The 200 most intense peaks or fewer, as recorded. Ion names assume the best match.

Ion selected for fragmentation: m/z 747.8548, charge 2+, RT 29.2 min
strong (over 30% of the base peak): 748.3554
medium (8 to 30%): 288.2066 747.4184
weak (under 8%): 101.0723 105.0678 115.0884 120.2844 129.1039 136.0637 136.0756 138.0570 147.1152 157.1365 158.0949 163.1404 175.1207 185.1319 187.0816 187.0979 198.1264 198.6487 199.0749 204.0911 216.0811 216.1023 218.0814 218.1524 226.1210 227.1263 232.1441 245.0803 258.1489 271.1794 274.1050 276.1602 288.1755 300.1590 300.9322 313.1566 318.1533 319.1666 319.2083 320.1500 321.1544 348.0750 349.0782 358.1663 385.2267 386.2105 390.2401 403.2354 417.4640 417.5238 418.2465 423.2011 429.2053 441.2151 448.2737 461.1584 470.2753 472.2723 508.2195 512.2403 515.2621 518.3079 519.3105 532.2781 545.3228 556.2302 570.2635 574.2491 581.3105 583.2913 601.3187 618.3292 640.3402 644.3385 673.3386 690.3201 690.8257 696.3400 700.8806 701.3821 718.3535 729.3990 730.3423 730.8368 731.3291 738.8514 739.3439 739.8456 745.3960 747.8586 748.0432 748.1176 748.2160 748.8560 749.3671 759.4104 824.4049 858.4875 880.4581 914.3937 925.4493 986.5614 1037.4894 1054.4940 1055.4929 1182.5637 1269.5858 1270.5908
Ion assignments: y1 +R 175.1207; y2 +G 232.1441; y4 +VS 418.2465; y5 +Y 581.3105; y6 +D 696.3400; y7 +Q 824.4049; y8 +T 925.4493; y9 +E 1054.4940; y10 +Q 1182.5637; y11 +S 1269.5858; b2 +PQ 226.1210; b3 +S 313.1566; b4 +Q 441.2151; b5 +E 570.2635; b8 +TQD 914.3937; y1-NH3 158.0949; y12-H2O^2 690.3201; b4-H2O 423.2011; a2 198.1264; precursor-H2O^2 738.8514; precursor-NH3^2 739.3439; precursor^2 747.8586; imm Q 101.0723; imm Y 136.0756; b2 M+1 227.1263; y12-H2O^2 M+1 690.8257; precursor-NH3^2 M+1 739.8456; y9 M+1 1055.4929; y11 M+1 1270.5908
Assignment: PQSQETQDYVSGR
Certainty: 99%
Mods: none
Formula: C61H95N19O25
Theoretical neutral mass: 1493.6746 Da
Precursor error: +13.6 ppm
Intensity explained: 13%
Peptide ends: one end was not made by the enzyme
Residues whose order the peaks leave open: P1-Q2, V10-S11

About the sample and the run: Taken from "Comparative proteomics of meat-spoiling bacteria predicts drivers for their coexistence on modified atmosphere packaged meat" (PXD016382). Recorded for this sample: material: bacterial cells; medium: meat simulation medium; time: exponential growth phase. For digestion, trypsin was used. Instrument: Q Exactive HF-X, HCD.